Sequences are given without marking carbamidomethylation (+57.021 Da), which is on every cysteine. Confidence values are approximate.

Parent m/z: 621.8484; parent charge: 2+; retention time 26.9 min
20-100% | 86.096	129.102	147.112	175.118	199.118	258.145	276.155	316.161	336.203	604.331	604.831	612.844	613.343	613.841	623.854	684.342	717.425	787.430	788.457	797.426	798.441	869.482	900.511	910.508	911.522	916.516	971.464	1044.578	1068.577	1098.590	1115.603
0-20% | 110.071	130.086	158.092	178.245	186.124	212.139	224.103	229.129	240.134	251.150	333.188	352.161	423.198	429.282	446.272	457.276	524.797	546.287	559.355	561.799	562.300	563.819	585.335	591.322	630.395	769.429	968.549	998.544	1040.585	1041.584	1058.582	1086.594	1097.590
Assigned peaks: 175.118 y1; 333.188 y3; 446.272 y4; 559.355 y5; 630.395 y6; 717.425 y7; 788.457 y8; 916.516 y9; 1044.578 y10; 199.118 b1; 684.342 b6; 797.426 b7; 910.508 b8; 1068.577 b10; 158.092 y1-NH3; 229.129 y2-NH3; 316.161 y3-NH3; 769.429 a7; 1040.585 a10; 612.844 parent-H2O^2+; 86.096 imm(L/I); 1041.584 a10 isotope
Ranked matches:
1. (ac)-RQQASAIISAR, probability 90%
Precursor error: -1.4 ppm | Explained intensity: 33% | Residues whose order the peaks leave open: S9-A10

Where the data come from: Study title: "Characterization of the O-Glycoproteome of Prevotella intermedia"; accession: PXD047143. Species of origin: Prevotella intermedia ATCC 25611 = DSM 20706. Conditions of this sample: strain: ATCC 25611. Protein cleavage by trypsin. The spectra were recorded on Orbitrap Fusion Lumos.